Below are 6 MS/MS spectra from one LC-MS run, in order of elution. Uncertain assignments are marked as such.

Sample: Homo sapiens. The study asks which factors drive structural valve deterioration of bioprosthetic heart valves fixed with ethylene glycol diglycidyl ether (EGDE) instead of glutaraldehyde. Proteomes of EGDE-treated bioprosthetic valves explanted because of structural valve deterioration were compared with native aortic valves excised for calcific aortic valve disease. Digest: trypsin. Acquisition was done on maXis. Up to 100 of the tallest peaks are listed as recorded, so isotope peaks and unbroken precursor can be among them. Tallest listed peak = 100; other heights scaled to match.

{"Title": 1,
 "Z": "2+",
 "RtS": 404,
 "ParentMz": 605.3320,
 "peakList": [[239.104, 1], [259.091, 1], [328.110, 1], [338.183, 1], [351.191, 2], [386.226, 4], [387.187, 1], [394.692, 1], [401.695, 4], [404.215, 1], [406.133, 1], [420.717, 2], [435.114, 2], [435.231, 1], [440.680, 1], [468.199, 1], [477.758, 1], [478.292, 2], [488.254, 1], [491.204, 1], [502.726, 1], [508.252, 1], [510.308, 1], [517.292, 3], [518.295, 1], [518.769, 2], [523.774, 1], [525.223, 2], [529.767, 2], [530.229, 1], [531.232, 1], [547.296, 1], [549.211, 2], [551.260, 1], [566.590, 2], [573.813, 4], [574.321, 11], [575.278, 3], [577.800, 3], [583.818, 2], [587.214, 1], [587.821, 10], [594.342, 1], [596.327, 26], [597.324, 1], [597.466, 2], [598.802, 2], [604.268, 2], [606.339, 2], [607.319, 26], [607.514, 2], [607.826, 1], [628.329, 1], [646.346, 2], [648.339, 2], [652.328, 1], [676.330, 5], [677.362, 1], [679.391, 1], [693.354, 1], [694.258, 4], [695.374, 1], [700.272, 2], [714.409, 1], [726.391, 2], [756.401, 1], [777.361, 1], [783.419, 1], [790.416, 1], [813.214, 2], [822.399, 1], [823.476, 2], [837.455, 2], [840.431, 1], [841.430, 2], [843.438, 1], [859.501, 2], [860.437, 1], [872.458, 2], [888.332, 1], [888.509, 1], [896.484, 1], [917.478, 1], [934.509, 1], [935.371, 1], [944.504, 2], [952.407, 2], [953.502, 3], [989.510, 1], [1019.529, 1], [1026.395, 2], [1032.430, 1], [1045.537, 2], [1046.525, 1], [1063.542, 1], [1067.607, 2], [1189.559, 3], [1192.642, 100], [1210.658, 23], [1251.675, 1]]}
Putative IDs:
1. QKLH[Carbamidomethyl]ELQEK (moderate)
Peaks accounted for: 338.183 = b5-H2O++ | 387.187 = y3-NH3 | 404.215 = y3 | 420.717 = y6++ | 517.292 = y4 | 518.295 = y4 13C | 523.774 = b8-NH3++ | 547.296 = b4-NH3 | 596.327 = precursor-H2O++ | 628.329 = y5-H2O | 646.346 = y5 | 676.330 = b5-NH3 | 693.354 = b5 | 822.399 = y6-H2O | 840.431 = y6 | 917.478 = b7-NH3 | 934.509 = b7 | 953.502 = y7 | 1045.537 = b8-H2O | 1046.525 = b8-NH3 | 1063.542 = b8

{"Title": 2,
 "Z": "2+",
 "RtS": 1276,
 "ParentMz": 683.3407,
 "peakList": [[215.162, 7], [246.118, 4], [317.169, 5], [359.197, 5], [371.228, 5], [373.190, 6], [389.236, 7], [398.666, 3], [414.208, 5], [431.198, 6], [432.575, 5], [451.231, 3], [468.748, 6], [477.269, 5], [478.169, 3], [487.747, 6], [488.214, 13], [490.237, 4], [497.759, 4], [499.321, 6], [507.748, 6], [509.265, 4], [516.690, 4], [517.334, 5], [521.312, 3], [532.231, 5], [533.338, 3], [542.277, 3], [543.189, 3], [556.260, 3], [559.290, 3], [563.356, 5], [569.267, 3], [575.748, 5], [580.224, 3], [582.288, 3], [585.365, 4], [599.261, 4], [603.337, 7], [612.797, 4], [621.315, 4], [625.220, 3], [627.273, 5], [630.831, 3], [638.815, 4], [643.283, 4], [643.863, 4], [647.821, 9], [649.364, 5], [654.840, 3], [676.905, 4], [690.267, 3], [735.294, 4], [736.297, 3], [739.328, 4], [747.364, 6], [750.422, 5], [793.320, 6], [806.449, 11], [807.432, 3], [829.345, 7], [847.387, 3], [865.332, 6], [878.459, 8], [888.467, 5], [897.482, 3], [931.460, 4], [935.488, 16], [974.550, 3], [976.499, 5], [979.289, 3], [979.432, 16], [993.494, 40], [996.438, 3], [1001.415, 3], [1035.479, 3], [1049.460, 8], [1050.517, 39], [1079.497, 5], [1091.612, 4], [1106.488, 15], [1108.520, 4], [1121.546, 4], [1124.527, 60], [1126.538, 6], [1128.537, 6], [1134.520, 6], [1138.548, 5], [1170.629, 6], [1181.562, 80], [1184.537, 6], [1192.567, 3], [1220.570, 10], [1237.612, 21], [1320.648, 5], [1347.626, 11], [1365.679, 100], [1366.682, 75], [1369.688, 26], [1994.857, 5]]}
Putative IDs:
1. [Carbamidomethyl]-ALMDETMKELK (weak)
2. ALMDETM[Carbamidomethyl]KELK (very weak)
3. ALM[Carbamidomethyl]DETMKELK (very weak)
The fragments leave the site open.
Peaks accounted for (top candidate): 371.228 = y3-H2O | 373.190 = b3 | 389.236 = y3 | 488.214 = b4 | 499.321 = y4-H2O | 517.334 = y4 | 878.459 = y7 | 993.494 = y8 | 1106.488 = b9 | 1124.527 = y9 | 1220.570 = y10-NH3 | 1237.612 = y10 | 1365.679 = precursor | 1366.682 = precursor 13C

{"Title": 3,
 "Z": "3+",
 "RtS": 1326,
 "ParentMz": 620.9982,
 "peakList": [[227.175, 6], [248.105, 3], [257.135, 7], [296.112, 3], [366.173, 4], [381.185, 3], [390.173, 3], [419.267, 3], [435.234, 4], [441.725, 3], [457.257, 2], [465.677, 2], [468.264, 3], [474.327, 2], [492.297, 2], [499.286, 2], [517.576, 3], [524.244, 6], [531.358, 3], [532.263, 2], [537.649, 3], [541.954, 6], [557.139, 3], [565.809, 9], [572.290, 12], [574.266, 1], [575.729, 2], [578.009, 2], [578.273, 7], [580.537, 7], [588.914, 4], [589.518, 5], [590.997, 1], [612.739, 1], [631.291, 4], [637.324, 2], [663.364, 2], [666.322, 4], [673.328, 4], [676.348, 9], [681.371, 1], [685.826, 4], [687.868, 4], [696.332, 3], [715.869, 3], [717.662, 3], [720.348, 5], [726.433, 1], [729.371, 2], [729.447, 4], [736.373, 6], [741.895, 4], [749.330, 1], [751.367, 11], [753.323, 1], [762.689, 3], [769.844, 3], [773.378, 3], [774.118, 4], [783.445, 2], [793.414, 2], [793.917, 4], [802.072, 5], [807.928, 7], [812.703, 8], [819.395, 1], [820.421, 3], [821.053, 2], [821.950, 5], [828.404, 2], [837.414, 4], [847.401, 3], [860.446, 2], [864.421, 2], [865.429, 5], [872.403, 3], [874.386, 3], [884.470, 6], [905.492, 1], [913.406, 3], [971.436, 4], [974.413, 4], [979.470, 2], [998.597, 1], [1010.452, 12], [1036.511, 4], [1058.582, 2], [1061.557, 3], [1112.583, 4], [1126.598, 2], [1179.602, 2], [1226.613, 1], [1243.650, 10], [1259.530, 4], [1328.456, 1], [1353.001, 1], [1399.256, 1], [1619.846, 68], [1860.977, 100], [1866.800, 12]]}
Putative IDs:
1. LQHLENELTH[Carbamidomethyl]DIITK (weak)
2. LQHLENELTHD[Carbamidomethyl]IITK (very weak)
The fragments leave the site open.
Peaks accounted for (top candidate): 474.327 = y4 | 492.297 = b4 | 499.286 = y8++ | 524.244 = int. LTH[Carbamidomethyl]D | 676.348 = y11-H2O++ | 685.826 = b11-NH3++ | 741.895 = y12++ | 783.445 = y6 | 847.401 = b7-NH3 | 864.421 = b7 | 884.470 = y7 | 1126.598 = y9 | 1619.846 = y13 | 1860.977 = precursor

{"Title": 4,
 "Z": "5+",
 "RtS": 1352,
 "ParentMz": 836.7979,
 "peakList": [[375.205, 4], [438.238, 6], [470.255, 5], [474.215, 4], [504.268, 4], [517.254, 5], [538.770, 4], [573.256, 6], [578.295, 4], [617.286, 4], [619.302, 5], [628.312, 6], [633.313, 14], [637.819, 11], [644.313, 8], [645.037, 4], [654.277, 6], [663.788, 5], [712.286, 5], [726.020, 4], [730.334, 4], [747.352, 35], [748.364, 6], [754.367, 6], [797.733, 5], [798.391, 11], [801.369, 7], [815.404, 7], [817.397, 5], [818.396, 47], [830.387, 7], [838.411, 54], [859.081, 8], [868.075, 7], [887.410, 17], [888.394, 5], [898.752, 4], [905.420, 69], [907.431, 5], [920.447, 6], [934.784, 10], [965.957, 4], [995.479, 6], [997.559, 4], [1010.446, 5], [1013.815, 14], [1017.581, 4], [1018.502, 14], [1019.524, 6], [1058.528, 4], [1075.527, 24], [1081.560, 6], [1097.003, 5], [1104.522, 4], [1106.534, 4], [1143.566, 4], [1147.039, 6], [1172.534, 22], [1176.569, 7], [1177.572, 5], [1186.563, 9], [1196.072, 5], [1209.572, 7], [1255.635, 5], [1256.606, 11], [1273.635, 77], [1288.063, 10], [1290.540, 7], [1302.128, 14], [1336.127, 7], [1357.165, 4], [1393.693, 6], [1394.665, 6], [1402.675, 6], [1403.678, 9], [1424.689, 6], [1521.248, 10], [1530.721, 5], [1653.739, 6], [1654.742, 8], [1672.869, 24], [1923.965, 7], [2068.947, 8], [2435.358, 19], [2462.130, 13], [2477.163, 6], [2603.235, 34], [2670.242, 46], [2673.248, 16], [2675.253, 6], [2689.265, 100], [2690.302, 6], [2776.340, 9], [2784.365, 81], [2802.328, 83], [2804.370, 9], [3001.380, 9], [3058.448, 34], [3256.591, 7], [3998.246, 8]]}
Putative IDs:
1. [Carbamidomethyl]-IVAC[Carbamidomethyl]ASYKPSREESSSGSSHAVMDISLPTGISANEEDLK (very weak)
2. IVAC[Carbamidomethyl]ASYKPSREESSSGSSH[Carbamidomethyl]AVMDISLPTGISANEEDLK (very weak)
3. IVAC[Carbamidomethyl]ASYK[Carbamidomethyl]PSREESSSGSSHAVMDISLPTGISANEEDLK (very weak)
The fragments leave the site open.
Peaks accounted for (top candidate): 504.268 = y4 | 628.312 = y12-H2O++ | 633.313 = y5 | 730.334 = y6-NH3 | 747.352 = y6 | 801.369 = y7-NH3 | 818.396 = y7 | 887.410 = y8-H2O | 888.394 = y8-NH3 | 905.420 = y8 | 1018.502 = y9 | 1075.527 = y10 | 1176.569 = y11 | 1177.572 = y11 13C | 1255.635 = y12-H2O | 1256.606 = y12-NH3 | 1273.635 = y12 | 1402.675 = b12-NH3 | 1403.678 = b12-NH3 13C | 1530.721 = b13-H2O | 2462.130 = b23-NH3 | 2689.265 = b25-H2O

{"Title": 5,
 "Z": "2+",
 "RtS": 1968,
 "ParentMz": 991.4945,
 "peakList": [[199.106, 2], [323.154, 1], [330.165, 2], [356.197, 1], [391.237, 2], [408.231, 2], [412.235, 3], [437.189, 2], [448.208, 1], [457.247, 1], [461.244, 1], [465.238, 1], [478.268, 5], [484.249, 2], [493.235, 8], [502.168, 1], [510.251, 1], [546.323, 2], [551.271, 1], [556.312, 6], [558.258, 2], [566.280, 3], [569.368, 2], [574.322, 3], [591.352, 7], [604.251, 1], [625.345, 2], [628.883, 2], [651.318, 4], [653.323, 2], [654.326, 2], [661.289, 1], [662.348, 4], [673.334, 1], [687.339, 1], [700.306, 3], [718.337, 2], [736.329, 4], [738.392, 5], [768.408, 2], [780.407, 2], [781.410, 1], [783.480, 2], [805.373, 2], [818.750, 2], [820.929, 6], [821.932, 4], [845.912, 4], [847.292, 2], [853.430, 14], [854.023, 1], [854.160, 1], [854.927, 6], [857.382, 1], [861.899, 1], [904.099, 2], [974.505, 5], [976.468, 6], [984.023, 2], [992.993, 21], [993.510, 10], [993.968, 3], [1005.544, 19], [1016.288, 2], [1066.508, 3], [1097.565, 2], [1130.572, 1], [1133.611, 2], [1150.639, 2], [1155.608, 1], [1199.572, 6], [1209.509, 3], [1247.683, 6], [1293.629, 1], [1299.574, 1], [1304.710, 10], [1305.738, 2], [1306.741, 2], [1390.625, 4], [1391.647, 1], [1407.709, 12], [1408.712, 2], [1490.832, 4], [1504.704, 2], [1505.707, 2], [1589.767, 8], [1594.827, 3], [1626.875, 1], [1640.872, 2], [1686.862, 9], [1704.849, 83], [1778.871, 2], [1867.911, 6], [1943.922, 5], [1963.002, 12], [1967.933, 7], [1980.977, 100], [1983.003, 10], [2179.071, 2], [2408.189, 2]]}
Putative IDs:
1. IYPTVNC[Carbamidomethyl]QPLGM[Oxidation]ISLMK isolated at M+1 (moderate)
2. IYPTVN[Deamidated]C[Carbamidomethyl]QPLGM[Oxidation]ISLMK (very weak)
A deamidated peptide is hard to tell from a heavier isotope of the unmodified one.
Peaks accounted for (top candidate): 356.197 = b3-H2O | 391.237 = y3 | 457.247 = b4-H2O | 461.244 = y4-NH3 | 478.268 = y4 | 556.312 = b5-H2O | 574.322 = b5 | 591.352 = y5 | 700.306 = int. PTVNC[Carbamidomethyl]Q | 738.392 = y6 | 1005.544 = y9 | 1133.611 = y10 | 1293.629 = y11 | 1589.767 = y14-H2O | 1704.849 = y15 | 1867.911 = y16

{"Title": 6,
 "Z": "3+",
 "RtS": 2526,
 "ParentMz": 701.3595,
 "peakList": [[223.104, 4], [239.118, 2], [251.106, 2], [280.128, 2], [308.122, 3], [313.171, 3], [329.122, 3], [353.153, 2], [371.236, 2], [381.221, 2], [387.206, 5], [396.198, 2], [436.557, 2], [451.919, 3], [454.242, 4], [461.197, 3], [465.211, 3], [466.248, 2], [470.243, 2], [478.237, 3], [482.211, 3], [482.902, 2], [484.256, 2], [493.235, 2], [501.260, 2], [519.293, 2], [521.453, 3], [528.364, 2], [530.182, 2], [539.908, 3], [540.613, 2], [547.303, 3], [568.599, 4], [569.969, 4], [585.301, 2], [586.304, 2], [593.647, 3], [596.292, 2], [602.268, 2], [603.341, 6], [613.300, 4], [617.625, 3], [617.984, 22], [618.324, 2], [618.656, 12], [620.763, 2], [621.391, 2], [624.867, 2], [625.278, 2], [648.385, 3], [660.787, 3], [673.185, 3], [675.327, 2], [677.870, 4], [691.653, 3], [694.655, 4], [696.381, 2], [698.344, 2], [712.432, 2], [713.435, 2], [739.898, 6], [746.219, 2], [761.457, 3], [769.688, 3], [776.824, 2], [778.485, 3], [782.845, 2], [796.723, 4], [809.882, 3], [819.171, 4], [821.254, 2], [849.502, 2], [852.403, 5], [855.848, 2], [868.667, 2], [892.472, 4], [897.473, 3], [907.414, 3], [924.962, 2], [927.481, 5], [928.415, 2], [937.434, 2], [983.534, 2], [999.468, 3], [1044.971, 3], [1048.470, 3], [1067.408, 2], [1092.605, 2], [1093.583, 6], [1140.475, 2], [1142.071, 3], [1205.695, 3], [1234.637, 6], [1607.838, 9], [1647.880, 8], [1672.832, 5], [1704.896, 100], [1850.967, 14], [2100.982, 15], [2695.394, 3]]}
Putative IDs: no confident match